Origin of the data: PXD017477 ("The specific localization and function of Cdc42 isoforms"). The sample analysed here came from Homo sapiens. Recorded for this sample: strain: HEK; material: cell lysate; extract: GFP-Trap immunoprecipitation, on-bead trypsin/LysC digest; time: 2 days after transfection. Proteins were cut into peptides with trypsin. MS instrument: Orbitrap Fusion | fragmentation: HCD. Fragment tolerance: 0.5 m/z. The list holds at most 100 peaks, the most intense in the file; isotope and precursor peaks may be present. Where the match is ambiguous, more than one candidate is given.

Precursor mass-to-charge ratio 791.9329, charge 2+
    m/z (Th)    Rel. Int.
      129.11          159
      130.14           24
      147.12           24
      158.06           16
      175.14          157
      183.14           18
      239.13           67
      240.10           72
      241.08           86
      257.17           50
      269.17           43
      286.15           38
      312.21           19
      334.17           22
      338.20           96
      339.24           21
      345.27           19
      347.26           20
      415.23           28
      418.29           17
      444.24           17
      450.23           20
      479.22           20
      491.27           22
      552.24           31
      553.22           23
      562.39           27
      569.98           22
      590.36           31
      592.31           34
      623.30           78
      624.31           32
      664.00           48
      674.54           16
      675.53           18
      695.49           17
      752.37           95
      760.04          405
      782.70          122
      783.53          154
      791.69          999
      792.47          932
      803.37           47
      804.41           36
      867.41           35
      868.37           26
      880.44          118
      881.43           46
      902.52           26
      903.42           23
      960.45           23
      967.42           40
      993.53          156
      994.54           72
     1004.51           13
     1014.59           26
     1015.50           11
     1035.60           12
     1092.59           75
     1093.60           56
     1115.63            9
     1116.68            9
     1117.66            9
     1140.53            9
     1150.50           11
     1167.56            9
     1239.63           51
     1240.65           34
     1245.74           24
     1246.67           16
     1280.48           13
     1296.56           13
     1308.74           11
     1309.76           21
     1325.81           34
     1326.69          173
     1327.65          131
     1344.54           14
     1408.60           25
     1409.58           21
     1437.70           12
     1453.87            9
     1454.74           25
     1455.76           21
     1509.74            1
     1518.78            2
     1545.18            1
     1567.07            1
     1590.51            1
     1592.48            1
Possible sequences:
1) KQSFVLKEGVEYR, 99%
Modifications: none; Calculated monoisotopic mass: 1581.8515 Da; Precursor error: -0.2 ppm; Precursor neutral mass: 1581.851 Da; Stretches of unproven order: G9-V10
Fragment ions:
ion	m/z
y1-NH3	158.06
y1	175.14
b2-H2O	239.13
b2-NH3	240.10
b2	257.17
y2	338.20
y3-NH3	450.23
b4	491.27
a5	562.39
b5	590.36
y5	623.30
y5 iso1	624.31
y11++	664.00
y6	752.37
parent-H2O++	782.70
y7	880.44
y7 iso1	881.43
b8	960.45
y8	993.53
y8 iso1	994.54
y9	1092.59
y9 iso1	1093.60
b10	1116.68
y10	1239.63
y10 iso1	1240.65
b11	1245.74
b11 iso1	1246.67
y11-H2O	1308.74
y11-NH3	1309.76
y11	1326.69
y11 iso1	1327.65
b12	1408.60
b12 iso1	1409.58
y12-NH3	1437.70
y12	1454.74
y12 iso1	1455.76